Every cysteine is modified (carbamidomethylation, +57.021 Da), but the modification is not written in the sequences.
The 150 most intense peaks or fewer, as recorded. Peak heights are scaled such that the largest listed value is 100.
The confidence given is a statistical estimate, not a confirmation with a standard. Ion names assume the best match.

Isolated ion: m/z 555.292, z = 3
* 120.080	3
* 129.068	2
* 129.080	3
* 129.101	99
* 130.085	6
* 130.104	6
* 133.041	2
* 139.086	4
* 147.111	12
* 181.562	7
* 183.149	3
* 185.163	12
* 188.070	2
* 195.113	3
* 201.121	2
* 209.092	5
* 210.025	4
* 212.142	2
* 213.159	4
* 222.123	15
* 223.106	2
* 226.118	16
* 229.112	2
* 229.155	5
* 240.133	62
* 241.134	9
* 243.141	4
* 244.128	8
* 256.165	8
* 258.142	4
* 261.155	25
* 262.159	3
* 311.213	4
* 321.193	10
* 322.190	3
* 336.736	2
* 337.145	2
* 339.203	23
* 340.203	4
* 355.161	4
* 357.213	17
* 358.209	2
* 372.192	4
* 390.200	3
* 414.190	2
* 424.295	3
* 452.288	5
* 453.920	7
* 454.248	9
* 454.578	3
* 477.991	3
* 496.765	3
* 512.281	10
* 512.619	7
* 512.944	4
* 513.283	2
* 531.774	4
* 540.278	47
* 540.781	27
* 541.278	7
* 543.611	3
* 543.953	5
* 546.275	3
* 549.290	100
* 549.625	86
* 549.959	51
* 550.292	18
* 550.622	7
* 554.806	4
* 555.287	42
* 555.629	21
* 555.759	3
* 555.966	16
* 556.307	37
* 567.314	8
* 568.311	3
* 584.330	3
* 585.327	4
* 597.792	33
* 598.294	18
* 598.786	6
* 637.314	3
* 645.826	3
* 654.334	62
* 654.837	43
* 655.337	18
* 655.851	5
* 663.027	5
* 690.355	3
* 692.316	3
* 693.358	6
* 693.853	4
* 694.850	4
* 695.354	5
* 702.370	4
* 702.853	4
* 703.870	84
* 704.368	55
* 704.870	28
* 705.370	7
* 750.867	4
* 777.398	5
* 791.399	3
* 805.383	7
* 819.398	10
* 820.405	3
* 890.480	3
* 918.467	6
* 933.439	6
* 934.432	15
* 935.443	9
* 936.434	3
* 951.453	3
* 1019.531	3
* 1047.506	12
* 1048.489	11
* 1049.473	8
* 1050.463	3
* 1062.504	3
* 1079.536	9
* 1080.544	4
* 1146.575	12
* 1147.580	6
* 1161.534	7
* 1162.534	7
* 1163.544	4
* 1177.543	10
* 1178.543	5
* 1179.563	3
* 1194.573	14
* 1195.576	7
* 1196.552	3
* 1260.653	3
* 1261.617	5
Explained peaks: 147.11 y1, 261.16 y2, 390.20 y3, 496.77 y8++, 1079.54 y9, 540.28 y9++, 1194.57 y10, 597.79 y10++, 654.33 y11++, 703.87 y12++, 512.28 y13+++, 258.14 b2, 357.21 b3, 585.33 b5, 702.37 b12++, 129.10 y1-H2O, 130.09 y1-NH3, 244.13 y2-NH3, 372.19 y3-H2O, 243.14 y4-H2O++, 918.47 y7-NH3, 1062.50 y9-NH3, 531.77 y9-NH3++, 1177.54 y10-NH3, 645.83 y11-NH3++, 695.35 y12-NH3++, 240.13 b2-H2O, 339.20 b3-H2O, 452.29 b4-H2O, 567.31 b5-H2O, 693.36 b12-H2O++, 750.87 b13-NH3++, 549.29 p-H2O+++, 185.16 internal-VL-CO, 213.16 internal-VL, 120.08 immonium F, 130.10 y1-H2O isotope, 241.13 b2-H2O isotope, 262.16 y2 isotope, 340.20 b3-H2O isotope, 512.62 y13+++ isotope, 540.78 y9++ isotope, 541.28 y9++ 2nd isotope, 549.63 p-H2O+++ isotope, 549.96 p-H2O+++ 2nd isotope, 550.29 p-H2O+++ 3rd isotope, 598.29 y10++ isotope, 654.84 y11++ isotope, 655.34 y11++ 2nd isotope, 693.85 b12-H2O++ isotope, 704.37 y12++ isotope, 704.87 y12++ 2nd isotope, 705.37 y12++ 3rd isotope, 1080.54 y9 isotope, 1178.54 y10-NH3 isotope, 1195.58 y10 isotope
Match: EKVLDSGFREIENK, confident
Modified residues: none; Calculated mass: 1662.8577 Da; Explained intensity: 70%; Backbone bonds with an ion: 9 of 13; Protein: Polymeric immunoglobulin receptor (PIGR, P01833); Neutral mass: 1662.854 Da

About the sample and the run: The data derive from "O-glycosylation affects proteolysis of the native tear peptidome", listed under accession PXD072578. Source species: Homo sapiens. Experimental condition: material: tear fluid; extract: endogenous peptides (10 kDa filtrate). Proteolytic digestion was not part of the sample preparation. Data were collected with HCD fragmentation on Orbitrap Eclipse.